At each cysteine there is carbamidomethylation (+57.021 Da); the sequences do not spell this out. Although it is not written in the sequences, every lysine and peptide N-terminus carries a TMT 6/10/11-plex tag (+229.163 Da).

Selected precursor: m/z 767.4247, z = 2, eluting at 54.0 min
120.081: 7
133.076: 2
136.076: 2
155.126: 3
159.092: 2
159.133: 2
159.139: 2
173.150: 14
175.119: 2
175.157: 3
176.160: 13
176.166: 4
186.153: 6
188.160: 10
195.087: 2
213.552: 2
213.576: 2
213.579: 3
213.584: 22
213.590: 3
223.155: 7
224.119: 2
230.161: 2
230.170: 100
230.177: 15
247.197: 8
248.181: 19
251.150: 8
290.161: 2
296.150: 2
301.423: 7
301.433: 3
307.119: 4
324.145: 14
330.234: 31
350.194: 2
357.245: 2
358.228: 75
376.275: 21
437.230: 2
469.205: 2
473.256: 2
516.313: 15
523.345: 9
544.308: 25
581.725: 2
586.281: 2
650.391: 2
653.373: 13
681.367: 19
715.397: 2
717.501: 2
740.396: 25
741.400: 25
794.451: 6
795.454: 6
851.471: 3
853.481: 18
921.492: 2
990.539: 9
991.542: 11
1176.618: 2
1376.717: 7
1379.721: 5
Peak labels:
mz,ion
120.081,Imm-F
159.092,Imm-W
223.155,HL-CO internal
230.170,whole tag
251.150,HL internal
296.150,WH-CO internal
324.145,WH internal
330.234,a1
358.228,b1
376.275,y1
437.230,WHL internal
516.313,a2
523.345,y2
544.308,b2
653.373,a3
681.367,b3
740.396,y4
794.451,b4
851.471,b5
853.481,y5
990.539,y6
991.542,y6 13C
1176.618,y7
Rank 1: QWHLGCFK 0.99
PTMs: only the fixed ones | Molecular formula: C66[13C]8H110N16[15N]2O15S | Error: +1.3 ppm | Intensity explained: 66% | Backbone bonds with an ion: 7 of 7 | Neutral mass: 1532.835 Da

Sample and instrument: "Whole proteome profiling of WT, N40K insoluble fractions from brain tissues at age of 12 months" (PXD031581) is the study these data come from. Sampled organism(s): Mus musculus. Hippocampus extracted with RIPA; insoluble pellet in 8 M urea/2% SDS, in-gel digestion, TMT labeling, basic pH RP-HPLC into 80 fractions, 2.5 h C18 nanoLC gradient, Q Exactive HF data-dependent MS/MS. Conditions of this sample: run type: fraction series; material: hippocampus; time: 12 months of age; extract: RIPA-insoluble fraction (8 M urea, 2% SDS); tmt mix: wild type and N40K transgenic; fraction: 32. The protease here was trypsin. Acquisition: HCD on Q Exactive HF.